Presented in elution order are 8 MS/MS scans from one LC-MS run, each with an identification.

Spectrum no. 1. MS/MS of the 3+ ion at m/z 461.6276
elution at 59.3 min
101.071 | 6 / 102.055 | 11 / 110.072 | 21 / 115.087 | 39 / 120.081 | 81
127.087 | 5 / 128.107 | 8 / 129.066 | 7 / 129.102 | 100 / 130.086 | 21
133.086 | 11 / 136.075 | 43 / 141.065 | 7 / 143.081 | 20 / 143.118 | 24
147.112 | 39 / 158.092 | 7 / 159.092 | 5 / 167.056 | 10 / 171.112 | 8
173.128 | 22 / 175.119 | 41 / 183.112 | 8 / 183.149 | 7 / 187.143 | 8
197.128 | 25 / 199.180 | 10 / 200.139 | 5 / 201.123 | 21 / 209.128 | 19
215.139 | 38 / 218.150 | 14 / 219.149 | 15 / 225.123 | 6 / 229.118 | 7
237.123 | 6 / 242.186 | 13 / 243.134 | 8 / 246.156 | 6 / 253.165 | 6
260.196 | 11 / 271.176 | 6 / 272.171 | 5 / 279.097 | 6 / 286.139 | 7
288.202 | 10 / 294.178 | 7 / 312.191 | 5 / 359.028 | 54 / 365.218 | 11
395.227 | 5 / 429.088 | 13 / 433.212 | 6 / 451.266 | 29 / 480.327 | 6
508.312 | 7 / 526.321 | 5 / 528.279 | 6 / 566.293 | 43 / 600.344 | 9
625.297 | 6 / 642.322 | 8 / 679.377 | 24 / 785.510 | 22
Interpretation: AAVDLKPTLTIIK
Confidence: 90%
Competing matches: none
Peak identities: 115.087 (a2), 129.102 (y1-H2O), 130.086 (y1-NH3), 143.081 (b2), 147.112 (y1), 187.143 (y3^2), 242.186 (y2-H2O), 260.196 (y2), 785.510 (y7)

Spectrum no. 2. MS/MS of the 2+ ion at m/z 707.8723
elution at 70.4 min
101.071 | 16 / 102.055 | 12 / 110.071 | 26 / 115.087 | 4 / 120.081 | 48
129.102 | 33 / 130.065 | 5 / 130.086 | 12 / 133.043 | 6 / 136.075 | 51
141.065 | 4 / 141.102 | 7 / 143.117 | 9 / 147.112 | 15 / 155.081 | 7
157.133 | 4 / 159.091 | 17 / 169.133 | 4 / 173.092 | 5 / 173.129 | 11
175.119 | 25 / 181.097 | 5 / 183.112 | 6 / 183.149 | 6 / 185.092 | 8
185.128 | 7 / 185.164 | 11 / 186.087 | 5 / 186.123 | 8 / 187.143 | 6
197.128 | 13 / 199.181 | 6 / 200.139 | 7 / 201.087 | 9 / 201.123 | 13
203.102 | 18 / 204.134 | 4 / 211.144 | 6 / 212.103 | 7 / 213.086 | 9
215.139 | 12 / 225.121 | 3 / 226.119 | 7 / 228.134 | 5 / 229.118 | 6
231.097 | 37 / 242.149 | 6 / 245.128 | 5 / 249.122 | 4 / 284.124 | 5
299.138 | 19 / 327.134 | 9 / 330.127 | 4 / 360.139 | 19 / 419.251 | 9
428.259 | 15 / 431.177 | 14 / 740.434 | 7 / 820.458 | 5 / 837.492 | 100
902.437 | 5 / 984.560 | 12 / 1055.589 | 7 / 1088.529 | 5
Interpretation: TEEAFPGGPLGALR
Confidence: 90%
Competing matches: none
Peak identities: 102.055 (imm. E), 120.081 (imm. F), 175.119 (y1), 203.102 (a2), 212.103 (internal PGG), 213.086 (b2-H2O), 231.097 (b2), 242.149 (internal LGA), 330.127 (internal EEA), 360.139 (b3), 419.251 (y9^2), 431.177 (b4), 740.434 (y8), 820.458 (y9-NH3), 837.492 (y9), 984.560 (y10), 1055.589 (y11)

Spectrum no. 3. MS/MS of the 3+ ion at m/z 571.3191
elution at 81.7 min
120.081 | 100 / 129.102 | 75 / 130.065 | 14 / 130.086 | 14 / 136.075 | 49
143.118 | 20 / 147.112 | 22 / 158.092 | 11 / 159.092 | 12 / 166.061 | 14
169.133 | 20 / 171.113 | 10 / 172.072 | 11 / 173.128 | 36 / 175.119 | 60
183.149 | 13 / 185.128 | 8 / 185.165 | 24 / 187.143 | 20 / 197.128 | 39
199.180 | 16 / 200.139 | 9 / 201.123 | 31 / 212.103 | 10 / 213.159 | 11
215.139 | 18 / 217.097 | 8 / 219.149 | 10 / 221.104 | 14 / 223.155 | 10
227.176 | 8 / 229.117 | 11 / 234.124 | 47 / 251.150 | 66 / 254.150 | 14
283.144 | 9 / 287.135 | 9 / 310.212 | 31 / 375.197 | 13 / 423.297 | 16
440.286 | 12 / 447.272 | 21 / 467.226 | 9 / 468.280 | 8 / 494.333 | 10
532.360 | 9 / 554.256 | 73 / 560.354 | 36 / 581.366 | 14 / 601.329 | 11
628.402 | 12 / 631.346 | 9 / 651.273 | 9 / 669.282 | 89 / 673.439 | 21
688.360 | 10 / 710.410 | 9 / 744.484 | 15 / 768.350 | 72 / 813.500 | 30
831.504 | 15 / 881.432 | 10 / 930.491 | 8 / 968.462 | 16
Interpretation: LHPVILASIVDSYER
Confidence: 99%
Competing matches: none
Peak identities: 136.075 (imm. Y), 158.092 (y1-NH3), 169.133 (internal PV-CO), 173.128 (internal SI-CO), 175.119 (y1), 185.128 (internal LA), 185.165 (internal VI-CO), 197.128 (internal PV), 199.180 (internal IL-CO), 201.123 (internal SI), 213.159 (internal VI), 223.155 (a2), 227.176 (internal IL), 251.150 (b2), 287.135 (y2-NH3), 310.212 (internal PVI), 423.297 (internal PVIL), 447.272 (b4), 467.226 (y3), 494.333 (internal PVILA), 532.360 (a5), 554.256 (y4), 560.354 (b5), 581.366 (internal PVILAS), 651.273 (y5-H2O), 669.282 (y5), 673.439 (b6), 744.484 (b7), 768.350 (y6), 813.500 (b8-H2O), 831.504 (b8), 881.432 (y7), 968.462 (y8)

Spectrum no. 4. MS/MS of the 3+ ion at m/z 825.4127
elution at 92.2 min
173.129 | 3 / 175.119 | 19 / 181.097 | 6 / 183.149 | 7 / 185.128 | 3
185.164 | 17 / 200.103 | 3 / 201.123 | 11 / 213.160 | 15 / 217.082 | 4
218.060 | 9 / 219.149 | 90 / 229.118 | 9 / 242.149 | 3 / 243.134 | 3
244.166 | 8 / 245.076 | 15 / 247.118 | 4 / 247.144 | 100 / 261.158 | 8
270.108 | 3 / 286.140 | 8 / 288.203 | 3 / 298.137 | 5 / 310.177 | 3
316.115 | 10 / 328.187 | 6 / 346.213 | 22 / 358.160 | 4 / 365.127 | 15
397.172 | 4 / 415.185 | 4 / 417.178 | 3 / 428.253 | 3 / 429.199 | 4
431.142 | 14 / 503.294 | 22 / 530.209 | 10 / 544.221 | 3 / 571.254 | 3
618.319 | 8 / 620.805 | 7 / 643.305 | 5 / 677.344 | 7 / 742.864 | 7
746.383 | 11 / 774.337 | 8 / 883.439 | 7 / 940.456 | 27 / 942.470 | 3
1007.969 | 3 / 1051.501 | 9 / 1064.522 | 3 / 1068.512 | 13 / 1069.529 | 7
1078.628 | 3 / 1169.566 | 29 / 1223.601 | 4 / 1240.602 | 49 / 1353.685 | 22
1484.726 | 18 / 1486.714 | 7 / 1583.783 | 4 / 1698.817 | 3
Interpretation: GLADASGPRDTQALLSATQAM(ox)DLR
Confidence: 90%
Competing matches: none
Peak identities: 175.119 (y1), 242.149 (b3), 288.203 (y2), 620.805 (b13^2), 677.344 (b14^2), 940.456 (b10), 1169.566 (b12), 1240.602 (b13), 1353.685 (b14)

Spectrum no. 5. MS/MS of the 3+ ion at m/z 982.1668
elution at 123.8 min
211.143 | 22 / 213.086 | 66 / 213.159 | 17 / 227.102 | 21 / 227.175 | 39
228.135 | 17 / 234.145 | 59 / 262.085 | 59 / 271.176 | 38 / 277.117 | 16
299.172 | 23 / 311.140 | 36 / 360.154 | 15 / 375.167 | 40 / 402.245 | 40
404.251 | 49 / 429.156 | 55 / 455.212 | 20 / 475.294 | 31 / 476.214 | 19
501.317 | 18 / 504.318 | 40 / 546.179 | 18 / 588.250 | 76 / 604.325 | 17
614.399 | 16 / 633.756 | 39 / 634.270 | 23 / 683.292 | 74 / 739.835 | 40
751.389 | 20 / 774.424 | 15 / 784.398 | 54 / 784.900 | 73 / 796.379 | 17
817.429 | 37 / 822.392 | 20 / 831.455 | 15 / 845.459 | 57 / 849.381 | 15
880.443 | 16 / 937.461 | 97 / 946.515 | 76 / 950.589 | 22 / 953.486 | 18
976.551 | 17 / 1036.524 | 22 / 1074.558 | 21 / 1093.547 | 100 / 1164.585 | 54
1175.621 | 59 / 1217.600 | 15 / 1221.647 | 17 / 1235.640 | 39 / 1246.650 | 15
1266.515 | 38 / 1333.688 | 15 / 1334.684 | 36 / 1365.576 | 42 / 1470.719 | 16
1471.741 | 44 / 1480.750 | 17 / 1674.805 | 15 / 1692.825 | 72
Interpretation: GPEDQTVLLVTVPDFSATQTAC(cam)LVNLR
Confidence: 90%
Competing matches: none
Peak identities: 271.176 (y2-NH3), 360.154 (internal PDF), 402.245 (y3), 501.317 (y4), 614.399 (y5), 774.424 (y6), 822.392 (b8-H2O), 845.459 (y7), 946.515 (y8), 953.486 (b9), 1074.558 (y9), 1175.621 (y10), 1235.640 (b12-NH3), 1246.650 (y11), 1333.688 (y12), 1480.750 (y13), 1674.805 (y15-H2O), 1692.825 (y15)

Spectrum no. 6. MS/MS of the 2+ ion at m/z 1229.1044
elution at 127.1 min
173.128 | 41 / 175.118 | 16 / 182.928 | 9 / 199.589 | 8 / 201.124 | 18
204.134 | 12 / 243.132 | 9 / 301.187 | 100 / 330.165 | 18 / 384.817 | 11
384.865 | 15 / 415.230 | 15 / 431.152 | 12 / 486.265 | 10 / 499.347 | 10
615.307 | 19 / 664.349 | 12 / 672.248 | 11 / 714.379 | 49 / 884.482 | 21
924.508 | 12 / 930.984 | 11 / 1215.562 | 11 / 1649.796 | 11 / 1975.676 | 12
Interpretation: SIEWDLEDLEETIGIVEANPGK
Confidence: 90%
Competing matches: none
Peak identities: 173.128 (a2), 201.124 (b2), 204.134 (y2), 243.132 (internal IE), 301.187 (y3), 330.165 (b3), 415.230 (y4), 486.265 (y5), 615.307 (y6), 714.379 (y7), 884.482 (y9)

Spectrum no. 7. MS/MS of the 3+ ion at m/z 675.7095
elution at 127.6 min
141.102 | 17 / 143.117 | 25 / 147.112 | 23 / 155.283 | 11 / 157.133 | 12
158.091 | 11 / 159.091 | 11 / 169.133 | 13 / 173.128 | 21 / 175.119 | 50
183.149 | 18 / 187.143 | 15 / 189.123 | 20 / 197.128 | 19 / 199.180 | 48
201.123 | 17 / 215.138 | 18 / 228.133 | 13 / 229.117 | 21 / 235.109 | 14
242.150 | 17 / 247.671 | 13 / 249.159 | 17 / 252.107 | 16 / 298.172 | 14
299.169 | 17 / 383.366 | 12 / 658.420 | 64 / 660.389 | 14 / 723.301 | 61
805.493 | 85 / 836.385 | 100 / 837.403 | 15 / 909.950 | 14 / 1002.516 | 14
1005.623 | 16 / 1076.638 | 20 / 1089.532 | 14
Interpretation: NHLDENILASIFGSLLLR
Confidence: 90%
Competing matches: none
Peak identities: 158.091 (y1-NH3), 173.128 (internal SI-CO), 175.119 (y1), 201.123 (internal SI), 228.133 (internal NI), 229.117 (internal LD), 252.107 (b2), 658.420 (y6), 723.301 (b6), 805.493 (y7), 836.385 (b7), 1076.638 (y10), 1089.532 (b10-H2O)

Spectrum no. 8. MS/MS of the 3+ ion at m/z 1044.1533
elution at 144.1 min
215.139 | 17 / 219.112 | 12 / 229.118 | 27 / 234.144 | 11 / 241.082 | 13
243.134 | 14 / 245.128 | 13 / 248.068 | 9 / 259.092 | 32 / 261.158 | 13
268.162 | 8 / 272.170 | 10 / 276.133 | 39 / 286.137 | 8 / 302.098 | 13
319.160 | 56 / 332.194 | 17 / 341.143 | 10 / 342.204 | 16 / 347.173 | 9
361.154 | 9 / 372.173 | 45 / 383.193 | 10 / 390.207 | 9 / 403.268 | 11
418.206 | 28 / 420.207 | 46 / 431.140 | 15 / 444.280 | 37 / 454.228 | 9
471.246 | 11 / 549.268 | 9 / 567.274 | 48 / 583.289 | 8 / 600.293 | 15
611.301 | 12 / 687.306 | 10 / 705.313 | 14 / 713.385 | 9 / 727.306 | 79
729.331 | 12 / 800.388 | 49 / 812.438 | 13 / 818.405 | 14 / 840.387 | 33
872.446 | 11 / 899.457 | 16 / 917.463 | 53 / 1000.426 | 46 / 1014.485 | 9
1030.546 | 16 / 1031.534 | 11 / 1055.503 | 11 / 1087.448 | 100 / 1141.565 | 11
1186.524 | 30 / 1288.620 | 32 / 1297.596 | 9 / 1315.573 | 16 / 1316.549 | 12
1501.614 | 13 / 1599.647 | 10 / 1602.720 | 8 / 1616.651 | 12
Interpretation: AFGAAGETIVIEELLDGEEVSC(cam)LC(cam)FTDGK
Confidence: 99%
Competing matches: none
Peak identities: 215.139 (internal TI), 219.112 (b2), 229.118 (internal LD), 241.082 (internal EE-H2O), 243.134 (internal IE), 248.068 (internal SC(cam)), 259.092 (internal EE), 276.133 (b3), 286.137 (internal LDG), 302.098 (internal DGE), 319.160 (y3), 347.173 (b4), 361.154 (internal SC(cam)L), 372.173 (internal IEE), 418.206 (b5), 420.207 (y4), 431.140 (internal DGEE), 471.246 (internal VIEE), 549.268 (y5-H2O), 567.274 (y5), 687.306 (b8-H2O), 705.313 (b8), 727.306 (y6), 800.388 (b9-H2O), 818.405 (b9), 840.387 (y7), 899.457 (b10-H2O), 917.463 (b10), 1000.426 (y8), 1030.546 (b11), 1087.448 (y9), 1186.524 (y10), 1288.620 (b13), 1315.573 (y11), 1501.614 (y13), 1599.647 (y14-NH3), 1616.651 (y14)

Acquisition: The origin of the sample is Homo sapiens. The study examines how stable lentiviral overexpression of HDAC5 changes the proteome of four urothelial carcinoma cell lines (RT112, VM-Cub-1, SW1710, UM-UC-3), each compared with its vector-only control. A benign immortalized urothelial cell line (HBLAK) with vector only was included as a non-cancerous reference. Sample conditions: strain: UM-UC-3; material: cultured cells; genotype: empty vector control; health: urothelial carcinoma; medium: DMEM GlutaMAX with 10% fetal calf serum. Protease for the digest: trypsin. The mass spectrometer used was Q Exactive, with HCD as the fragmentation method.